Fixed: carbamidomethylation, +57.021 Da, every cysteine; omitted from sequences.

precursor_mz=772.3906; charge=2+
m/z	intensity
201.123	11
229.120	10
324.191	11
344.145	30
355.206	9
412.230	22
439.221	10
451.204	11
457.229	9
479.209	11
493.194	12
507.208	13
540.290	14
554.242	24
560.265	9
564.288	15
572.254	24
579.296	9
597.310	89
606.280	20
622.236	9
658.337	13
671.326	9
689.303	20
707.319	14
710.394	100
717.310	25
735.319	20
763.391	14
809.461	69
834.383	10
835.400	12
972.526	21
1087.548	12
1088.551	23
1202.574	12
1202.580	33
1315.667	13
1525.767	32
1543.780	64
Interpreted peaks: 355.206 y3; 412.230 y4; 540.290 y5; 597.310 y6; 710.394 y7; 809.461 y8; 972.526 y9; 1087.548 y10; 1202.580 y11; 1315.667 y12; 658.337 y12++; 229.120 b2; 457.229 b4; 572.254 b5; 735.319 b6; 834.383 b7; 324.191 b3-H2O; 439.221 b4-H2O; 554.242 b5-H2O; 717.310 b6-H2O; 201.123 a2; 707.319 a6; 763.391 precursor-H2O++; 1543.780 precursor; 344.145 internal LDD; 493.194 internal DDYV; 507.208 internal LDDY
Proposed peptide: EVLDDYVIGQGHAK
Match confidence: very high, 99%
Modified residues: none; Chemical formula: C68H106N18O23; Calculated mass: 1542.7678 Da; Bonds covered: 10 of 13; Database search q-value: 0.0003; Species: Caulobacter vibrioides; Termini: one end was not made by the enzyme

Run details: The biological material was derived from Caulobacter vibrioides NA1000. Protein digestion was performed with trypsin. For these measurements the instrument was timsTOF Pro.